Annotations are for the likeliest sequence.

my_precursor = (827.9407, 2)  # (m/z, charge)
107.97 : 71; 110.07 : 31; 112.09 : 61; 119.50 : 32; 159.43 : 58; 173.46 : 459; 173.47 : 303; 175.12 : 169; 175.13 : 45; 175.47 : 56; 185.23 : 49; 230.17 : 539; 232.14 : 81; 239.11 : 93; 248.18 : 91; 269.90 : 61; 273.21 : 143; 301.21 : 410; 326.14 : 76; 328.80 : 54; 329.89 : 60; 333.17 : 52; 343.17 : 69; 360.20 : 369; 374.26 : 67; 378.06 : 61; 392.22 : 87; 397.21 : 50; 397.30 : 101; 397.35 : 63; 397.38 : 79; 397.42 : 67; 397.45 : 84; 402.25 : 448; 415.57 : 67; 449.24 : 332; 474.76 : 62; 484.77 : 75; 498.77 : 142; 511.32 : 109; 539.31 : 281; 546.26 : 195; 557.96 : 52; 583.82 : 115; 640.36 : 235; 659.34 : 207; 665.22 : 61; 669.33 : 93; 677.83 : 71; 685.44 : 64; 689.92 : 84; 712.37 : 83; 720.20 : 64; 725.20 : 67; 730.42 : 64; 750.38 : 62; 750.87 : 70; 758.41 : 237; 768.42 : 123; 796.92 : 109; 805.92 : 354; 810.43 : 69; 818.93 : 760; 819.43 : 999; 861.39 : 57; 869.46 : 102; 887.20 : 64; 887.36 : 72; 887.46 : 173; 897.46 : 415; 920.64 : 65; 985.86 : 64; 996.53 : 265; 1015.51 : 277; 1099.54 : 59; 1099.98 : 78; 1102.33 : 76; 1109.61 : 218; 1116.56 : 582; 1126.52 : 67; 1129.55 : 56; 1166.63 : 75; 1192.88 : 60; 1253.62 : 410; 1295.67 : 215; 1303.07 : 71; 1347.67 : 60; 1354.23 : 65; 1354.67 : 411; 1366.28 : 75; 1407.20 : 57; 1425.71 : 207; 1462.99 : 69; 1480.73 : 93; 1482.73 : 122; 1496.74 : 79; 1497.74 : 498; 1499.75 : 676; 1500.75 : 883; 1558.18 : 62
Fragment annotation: y1 175.12 | y2 232.14 | y3 360.20 | y5 546.26 | y6 659.34 | y7 758.41 | y8 887.46 | y9 1015.51 | y10 1116.56 | y11 1253.62 | y12 1354.67 | y12²⁺ 677.83 | b1 301.21 | b2 402.25 | b3 539.31 | b4 640.36 | b5 768.42 | b6 897.46 | b6²⁺ 449.24 | b7 996.53 | b7²⁺ 498.77 | b8 1109.61 | b9 1166.63 | b9²⁺ 583.82 | b10 1295.67 | b11²⁺ 712.37 | y3-NH3 343.17 | y10-NH3 1099.54 | y12-NH3²⁺ 669.33 | a1 273.21 | a2 374.26 | a3 511.32 | a6 869.46 | precursor-H2O²⁺ 818.93 | precursor-NH3²⁺ 819.43 | int. TH 239.11 | H immonium 110.07 | R-NH3 immonium 112.09 | whole tag 230.17
Candidate: (+229.16)-ATHTQEVLGEQGR
Certainty: 99%
Lower-ranked matches: -
Monoisotopic mass: 1653.8637 Da
Matched intensity: 58%
Protein match: 40S ribosomal protein S3 (CTHT_0026360, G0S6I7)
Taxon: Chaetomium thermophilum
Measured neutral mass: 1653.867 Da

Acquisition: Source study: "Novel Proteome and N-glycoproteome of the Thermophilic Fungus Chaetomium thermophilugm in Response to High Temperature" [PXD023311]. Organism of origin: Thermochaetoides thermophila. Sample details: strain: CGMCC 3.17990; material: mycelium; medium: CCM medium; time: 3 days growth; temperature: 30, 50 and 55 °C mixed in one TMT set; fraction: 7. Cleaved with trypsin. Fragment spectra were generated by HCD and measured on Q Exactive Plus.